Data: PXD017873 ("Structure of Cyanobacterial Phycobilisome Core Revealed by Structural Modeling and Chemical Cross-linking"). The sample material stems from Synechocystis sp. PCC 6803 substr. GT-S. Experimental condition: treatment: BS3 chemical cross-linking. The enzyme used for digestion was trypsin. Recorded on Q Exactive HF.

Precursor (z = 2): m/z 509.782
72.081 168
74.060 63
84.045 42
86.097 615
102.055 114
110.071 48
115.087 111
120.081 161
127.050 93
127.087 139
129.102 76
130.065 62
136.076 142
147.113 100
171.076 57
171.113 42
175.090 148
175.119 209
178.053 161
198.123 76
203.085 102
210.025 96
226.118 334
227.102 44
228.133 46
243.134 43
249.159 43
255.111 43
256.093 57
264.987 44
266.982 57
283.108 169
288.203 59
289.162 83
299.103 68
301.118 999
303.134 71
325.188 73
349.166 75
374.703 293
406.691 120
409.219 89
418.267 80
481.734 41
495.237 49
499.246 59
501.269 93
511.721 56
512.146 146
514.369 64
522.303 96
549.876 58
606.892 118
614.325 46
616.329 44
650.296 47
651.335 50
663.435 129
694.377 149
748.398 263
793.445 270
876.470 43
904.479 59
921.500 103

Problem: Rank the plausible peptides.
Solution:
* PQVFETGIK (98%)

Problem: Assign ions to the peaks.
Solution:
y1	147.11
y4	418.27
y6	694.38
y7	793.45
y8	921.50
b2	226.12
b3	325.19
y1-H2O	129.10
y8-NH3	904.48
a2	198.12
p-NH3 2+	501.27
immonium V	72.08
immonium T	74.06
immonium E-H2O	84.05
immonium L/I	86.10
immonium E	102.06
immonium F	120.08

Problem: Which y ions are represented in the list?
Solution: y1, y4, y6, y7 and y8.

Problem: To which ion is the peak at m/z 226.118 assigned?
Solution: That peak, m/z 226.118, is b2: the first 2 residues (PQ), charge 1+.

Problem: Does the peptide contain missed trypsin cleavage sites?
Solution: Zero missed sites.

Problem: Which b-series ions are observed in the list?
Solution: b2 and b3.